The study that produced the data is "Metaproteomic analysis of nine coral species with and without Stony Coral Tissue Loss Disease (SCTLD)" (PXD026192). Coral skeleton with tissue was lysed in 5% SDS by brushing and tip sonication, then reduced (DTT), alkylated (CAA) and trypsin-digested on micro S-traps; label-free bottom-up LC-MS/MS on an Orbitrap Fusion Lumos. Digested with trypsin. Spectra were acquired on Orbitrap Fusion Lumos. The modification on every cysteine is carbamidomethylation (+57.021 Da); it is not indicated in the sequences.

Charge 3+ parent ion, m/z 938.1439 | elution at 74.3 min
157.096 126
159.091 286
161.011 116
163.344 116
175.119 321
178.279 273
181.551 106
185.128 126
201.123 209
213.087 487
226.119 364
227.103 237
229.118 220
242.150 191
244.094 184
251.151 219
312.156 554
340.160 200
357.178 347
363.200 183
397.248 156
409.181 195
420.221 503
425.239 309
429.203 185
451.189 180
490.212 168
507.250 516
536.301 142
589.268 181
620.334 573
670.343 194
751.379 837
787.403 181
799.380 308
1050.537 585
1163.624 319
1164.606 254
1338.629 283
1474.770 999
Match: LQDLAEEPQNSLPDVILWMISGSTR [firm, 99%]
Mods: none; Calculated monoisotopic mass: 2811.4113 Da; Mass error: -0.5 ppm; Backbone bonds with an ion: 13 of 24; Measured neutral mass: 2811.410 Da; Stretches of unproven order: L1-Q2, L4-E6, P8-L12, P13-V15, L17-W18, S23-T24
Fragment annotation:
157.096 126 ?
159.091 286 W immonium
161.011 116 ?
163.344 116 ?
175.119 321 y1
178.279 273 ?
181.551 106 ?
185.128 126 int. LA
201.123 209 int. SL
213.087 487 int. PD
226.119 364 int. PQ
227.103 237 int. EP
229.118 220 int. DL
242.150 191 b2
244.094 184 int. QD
251.151 219 ?
312.156 554 int. PDV
340.160 200 int. PQN
357.178 347 b3
363.200 183 y3
397.248 156 ?
409.181 195 ?
420.221 503 y4
425.239 309 int. LPDV
429.203 185 ?
451.189 180 ?
490.212 168 ?
507.250 516 y5
536.301 142 ?
589.268 181 ?
620.334 573 y6
670.343 194 b6
751.379 837 y7
787.403 181 ?
799.380 308 b7
1050.537 585 y9
1163.624 319 y10
1164.606 254 ?
1338.629 283 b12
1474.770 999 y13